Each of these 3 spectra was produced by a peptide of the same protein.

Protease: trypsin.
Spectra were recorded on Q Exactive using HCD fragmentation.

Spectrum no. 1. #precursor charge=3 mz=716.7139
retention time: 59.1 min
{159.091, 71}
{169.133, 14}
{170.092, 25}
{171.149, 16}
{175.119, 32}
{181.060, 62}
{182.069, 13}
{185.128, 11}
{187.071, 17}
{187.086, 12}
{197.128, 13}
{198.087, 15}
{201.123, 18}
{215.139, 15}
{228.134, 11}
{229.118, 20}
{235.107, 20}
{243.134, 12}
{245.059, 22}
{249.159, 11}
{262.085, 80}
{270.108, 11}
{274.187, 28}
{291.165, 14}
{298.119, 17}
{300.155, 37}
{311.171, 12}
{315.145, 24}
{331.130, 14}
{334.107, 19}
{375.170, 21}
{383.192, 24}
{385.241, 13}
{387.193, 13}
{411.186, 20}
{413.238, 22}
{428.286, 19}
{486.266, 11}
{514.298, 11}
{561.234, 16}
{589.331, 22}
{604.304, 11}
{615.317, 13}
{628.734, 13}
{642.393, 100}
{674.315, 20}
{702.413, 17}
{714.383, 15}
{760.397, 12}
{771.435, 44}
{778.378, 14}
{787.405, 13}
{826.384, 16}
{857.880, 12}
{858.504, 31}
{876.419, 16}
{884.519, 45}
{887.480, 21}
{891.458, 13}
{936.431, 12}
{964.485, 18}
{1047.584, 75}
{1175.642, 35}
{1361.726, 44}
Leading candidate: NM(+15.99)LADIIWQYLEPIREK
Match confidence: secure
Explained peaks:
m/z 159.091: imm. W
m/z 185.128: int. LA
m/z 187.071: int. AD
m/z 198.087: b2-CH4SO
m/z 201.123: int. DI-CO
m/z 215.139: int. LE-CO
m/z 229.118: int. DI
m/z 243.134: int. LE
m/z 245.059: b2-NH3
m/z 262.085: b2
m/z 300.155: int. LAD
m/z 311.171: b3-CH4SO
m/z 315.145: int. WQ
m/z 375.170: b3
m/z 413.238: int. LADI
m/z 561.234: b5
m/z 642.393: y5
m/z 674.315: b6
m/z 771.435: y6
m/z 787.405: b7
m/z 884.519: y7
m/z 887.480: y14^2+
m/z 1047.584: y8
m/z 1175.642: y9
m/z 1361.726: y10

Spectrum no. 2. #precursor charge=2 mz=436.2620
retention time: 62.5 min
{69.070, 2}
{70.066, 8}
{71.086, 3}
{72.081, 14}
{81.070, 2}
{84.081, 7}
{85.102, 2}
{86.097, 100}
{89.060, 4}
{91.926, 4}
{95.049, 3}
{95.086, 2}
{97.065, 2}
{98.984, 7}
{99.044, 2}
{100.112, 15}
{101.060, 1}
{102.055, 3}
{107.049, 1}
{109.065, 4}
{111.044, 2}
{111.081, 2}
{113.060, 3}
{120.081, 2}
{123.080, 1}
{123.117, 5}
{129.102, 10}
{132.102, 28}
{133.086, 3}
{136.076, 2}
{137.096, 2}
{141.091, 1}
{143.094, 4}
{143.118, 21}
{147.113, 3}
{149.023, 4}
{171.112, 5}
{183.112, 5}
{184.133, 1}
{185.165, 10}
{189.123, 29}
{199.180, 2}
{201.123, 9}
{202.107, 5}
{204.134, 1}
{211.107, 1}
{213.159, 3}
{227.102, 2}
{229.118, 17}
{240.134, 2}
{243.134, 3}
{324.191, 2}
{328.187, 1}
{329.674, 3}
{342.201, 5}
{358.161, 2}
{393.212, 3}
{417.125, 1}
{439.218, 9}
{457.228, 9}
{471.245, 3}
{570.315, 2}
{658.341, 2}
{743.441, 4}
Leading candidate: EVLDIIGL
Match confidence: secure
Explained peaks:
m/z 72.081: imm. V
m/z 86.097: imm. L/I
m/z 102.055: a1
m/z 132.102: y1
m/z 171.112: y2-H2O
m/z 185.165: int. VL-CO
m/z 189.123: y2
m/z 201.123: a2
m/z 211.107: b2-H2O
m/z 213.159: int. VL
m/z 229.118: b2
m/z 324.191: b3-H2O
m/z 328.187: int. VLD
m/z 342.201: b3
m/z 439.218: b4-H2O
m/z 457.228: b4
m/z 570.315: b5

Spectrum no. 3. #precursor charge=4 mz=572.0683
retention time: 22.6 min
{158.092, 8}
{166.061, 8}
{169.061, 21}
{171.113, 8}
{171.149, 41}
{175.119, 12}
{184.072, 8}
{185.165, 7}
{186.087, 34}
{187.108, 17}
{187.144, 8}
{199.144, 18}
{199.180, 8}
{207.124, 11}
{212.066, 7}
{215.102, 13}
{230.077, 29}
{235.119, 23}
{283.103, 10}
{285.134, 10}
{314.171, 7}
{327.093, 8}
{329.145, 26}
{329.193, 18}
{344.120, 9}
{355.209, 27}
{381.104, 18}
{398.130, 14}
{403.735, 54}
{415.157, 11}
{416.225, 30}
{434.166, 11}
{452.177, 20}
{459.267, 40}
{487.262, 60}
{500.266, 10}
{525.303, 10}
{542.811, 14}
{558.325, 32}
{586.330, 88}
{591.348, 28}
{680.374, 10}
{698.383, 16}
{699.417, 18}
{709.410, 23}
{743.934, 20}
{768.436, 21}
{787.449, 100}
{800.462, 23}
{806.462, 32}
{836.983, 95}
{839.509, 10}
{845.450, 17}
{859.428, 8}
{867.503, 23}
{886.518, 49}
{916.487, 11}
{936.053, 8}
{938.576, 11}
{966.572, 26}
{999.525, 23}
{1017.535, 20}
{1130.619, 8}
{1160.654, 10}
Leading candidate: ANNDVVVSGIRPTGVPHLGNLR
Match confidence: secure
Explained peaks:
m/z 158.092: a2
m/z 169.061: b2-NH3
m/z 171.113: int. GI
m/z 171.149: int. VV-CO
m/z 175.119: y1
m/z 186.087: b2
m/z 187.108: int. VS
m/z 199.144: int. VV
m/z 207.124: int. PH-CO
m/z 215.102: int. DV
m/z 230.077: int. ND
m/z 235.119: int. PH
m/z 283.103: b3-NH3
m/z 314.171: int. DVV
m/z 329.145: int. NDV
m/z 344.120: int. NND
m/z 355.209: y6^2+
m/z 398.130: b4-NH3
m/z 403.735: y7^2+
m/z 415.157: b4
m/z 459.267: y4
m/z 525.303: y15^3+
m/z 558.325: y16^3+
m/z 591.348: y17^3+
m/z 709.410: y6
m/z 743.934: y14^2+
m/z 787.449: y15^2+
m/z 806.462: y7
m/z 836.983: y16^2+
m/z 886.518: y17^2+
m/z 936.053: y18^2+
m/z 999.525: b20^2+
m/z 1160.654: y11

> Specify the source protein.
Tryptophan--tRNA ligase (trpS, B5Y8P4, Coprothermobacter proteolyticus).

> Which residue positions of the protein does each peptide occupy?
ANNDVVVSGIRPTGVPHLGNLR (2-23), NMLADIIWQYLEPIREK (271-287), EVLDIIGL (319-326).

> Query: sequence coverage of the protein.
Together they cover 47 out of 326 residues (14%).